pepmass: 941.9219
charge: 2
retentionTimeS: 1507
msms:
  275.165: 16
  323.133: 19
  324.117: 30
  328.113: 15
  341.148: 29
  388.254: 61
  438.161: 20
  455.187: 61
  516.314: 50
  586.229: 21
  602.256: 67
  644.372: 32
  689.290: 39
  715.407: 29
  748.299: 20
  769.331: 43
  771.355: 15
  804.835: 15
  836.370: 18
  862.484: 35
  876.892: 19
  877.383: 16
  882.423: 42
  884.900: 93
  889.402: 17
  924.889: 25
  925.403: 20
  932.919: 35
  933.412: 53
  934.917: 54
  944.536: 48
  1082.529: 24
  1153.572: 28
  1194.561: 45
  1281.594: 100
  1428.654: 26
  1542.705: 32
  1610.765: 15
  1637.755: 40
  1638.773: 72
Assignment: NPENFSGC[+57.0215]DFAQQIQK - 99%
Molecular formula: C80H119N23O28S | Monoisotopic mass: 1881.8316 Da | Bonds covered: 11 of 15 | Species: Mus musculus | Neutral mass: 1881.829 Da
Interpreted peaks:
| m/z | ion |
|---|---|
| 323.13 | b3-H2O+ |
| 324.12 | b3-NH3+ |
| 341.15 | b3+ |
| 388.25 | y3+ |
| 438.16 | b4-NH3+ |
| 455.19 | b4+ |
| 516.31 | y4+ |
| 602.26 | b5+ |
| 644.37 | y5+ |
| 689.29 | b6+ |
| 715.41 | y6+ |
| 836.37 | y14++ |
| 862.48 | y7+ |
| 884.90 | y15++ |
| 932.92 | precursor-H2O++ |
| 933.41 | precursor-NH3++ |
| 1194.56 | y10+ |
| 1281.59 | y11+ |
| 1428.65 | y12+ |
| 1542.71 | y13+ |

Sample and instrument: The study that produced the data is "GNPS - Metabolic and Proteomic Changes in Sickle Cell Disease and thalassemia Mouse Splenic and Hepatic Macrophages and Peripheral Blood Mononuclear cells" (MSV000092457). This one is from Mus musculus. Proteins were proteolysed with trypsin. Mass spectrometer: timsTOF Pro 2.